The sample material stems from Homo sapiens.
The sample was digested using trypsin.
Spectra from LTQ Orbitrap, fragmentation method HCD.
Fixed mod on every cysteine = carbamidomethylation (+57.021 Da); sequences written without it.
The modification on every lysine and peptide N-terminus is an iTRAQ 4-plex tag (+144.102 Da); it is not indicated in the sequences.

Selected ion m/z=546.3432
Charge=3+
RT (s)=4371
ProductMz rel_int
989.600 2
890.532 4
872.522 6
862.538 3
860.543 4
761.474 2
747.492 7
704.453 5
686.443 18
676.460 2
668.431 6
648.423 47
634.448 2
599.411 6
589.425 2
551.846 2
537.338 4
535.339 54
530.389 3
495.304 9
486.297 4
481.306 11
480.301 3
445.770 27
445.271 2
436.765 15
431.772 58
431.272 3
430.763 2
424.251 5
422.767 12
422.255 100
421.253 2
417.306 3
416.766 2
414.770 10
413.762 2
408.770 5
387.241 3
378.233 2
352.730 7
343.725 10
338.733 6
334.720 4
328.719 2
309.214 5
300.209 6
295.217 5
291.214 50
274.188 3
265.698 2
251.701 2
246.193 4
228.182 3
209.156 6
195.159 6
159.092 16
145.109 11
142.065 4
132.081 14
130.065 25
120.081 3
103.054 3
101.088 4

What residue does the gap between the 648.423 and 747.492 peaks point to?
The match is valine (V): gap 99.069, residue mass 99.068.

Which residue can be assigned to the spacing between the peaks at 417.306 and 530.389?
A gap of 113.083 fits leucine or isoleucine (L/I), residue mass 113.084.

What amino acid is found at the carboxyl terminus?
Lysine (K)

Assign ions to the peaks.
y1 +K (291.21), y2 +M (422.26), y3 +L (535.34), y4 +L (648.42), y5 +V (747.49), b1 +K (417.31), b1^2+ (209.16), b2 +L (530.39), b2^2+ (265.70), b3^2+ +S (309.21), b4 +S (704.45), b4^2+ (352.73), b5 +W (890.53), b5^2+ (445.77), b6 +V (989.60), b6^2+ (495.30), b7^2+ +L (551.85), y1-NH3 (274.19), b3-H2O (599.41), b3-H2O^2+ (300.21), b4-H2O (686.44), b4-H2O^2+ (343.73), b5-H2O (872.52), b5-H2O^2+ (436.77), b6-H2O^2+ (486.30), a3 (589.43), a4 (676.46), a5 (862.54), imm. W (159.09), tag ion (145.11)

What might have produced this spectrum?
KLSSWVLLMK (0.99)

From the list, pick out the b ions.
b1, b2, b3, b4, b5, b6 and b7.

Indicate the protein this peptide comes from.
Alpha-1-antitrypsin (SERPINA1, P01009), residues 258 to 267.